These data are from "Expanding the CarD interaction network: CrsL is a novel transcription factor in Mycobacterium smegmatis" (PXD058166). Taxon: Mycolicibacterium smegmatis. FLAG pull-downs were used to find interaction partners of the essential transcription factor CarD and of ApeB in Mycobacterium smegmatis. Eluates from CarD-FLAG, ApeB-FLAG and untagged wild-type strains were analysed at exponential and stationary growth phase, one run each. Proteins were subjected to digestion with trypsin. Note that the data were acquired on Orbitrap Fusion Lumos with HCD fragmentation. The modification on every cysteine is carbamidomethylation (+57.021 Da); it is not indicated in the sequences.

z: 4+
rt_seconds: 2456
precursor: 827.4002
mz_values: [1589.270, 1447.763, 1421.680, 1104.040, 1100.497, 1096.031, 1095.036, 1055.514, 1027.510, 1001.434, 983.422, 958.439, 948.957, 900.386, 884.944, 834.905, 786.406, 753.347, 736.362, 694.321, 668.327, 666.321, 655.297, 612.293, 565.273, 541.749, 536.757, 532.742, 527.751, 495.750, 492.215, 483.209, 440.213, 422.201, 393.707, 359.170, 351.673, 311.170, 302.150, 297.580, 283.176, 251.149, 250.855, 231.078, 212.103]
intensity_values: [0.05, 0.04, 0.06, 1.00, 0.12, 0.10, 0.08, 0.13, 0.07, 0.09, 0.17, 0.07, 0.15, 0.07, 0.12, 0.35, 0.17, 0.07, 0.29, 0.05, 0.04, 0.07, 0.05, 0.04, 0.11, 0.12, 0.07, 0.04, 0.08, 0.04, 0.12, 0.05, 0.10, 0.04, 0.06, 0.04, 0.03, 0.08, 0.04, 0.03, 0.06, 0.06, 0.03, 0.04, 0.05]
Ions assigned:
m/z 786.41: y6
m/z 393.71: y6^2
m/z 834.91: y14^2
m/z 948.96: y16^2 +EV
m/z 1055.51: y19^2 +GGV
m/z 1104.04: y20^2 +P
m/z 736.36: y20^3
m/z 251.15: b2 +LH
m/z 565.27: b5 +EGQ
m/z 666.32: b6 +T
m/z 753.35: b7 +S
m/z 900.39: b8 +M(ox)
m/z 1001.43: b9 +T
m/z 1100.50: b10 +V
m/z 1095.04: y20-H2O^2
m/z 983.42: b9-H2O
m/z 492.22: b9-H2O^2
m/z 541.75: b10-H2O^2
m/z 212.10: int PGG
m/z 311.17: int VPGG
m/z 440.21: int PGGVE
ID: LHEGQTSM(ox)TVPGGVEVPVEVDDIDHFGNRR
Posterior probability: 90%
Lower-ranked matches: none
Mods: oxidation on M8
Monoisotopic mass: 3305.5735 Da
Cleavages seen: 11 of 29
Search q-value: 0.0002
Protein: DNA-directed RNA polymerase subunit beta (rpoB, P60281)
Taxon: Mycolicibacterium smegmatis
Order not fixed by the main ion series: L1-H2, E3-Q5, G12-V14, E15-V16, P17-D24, H25-R30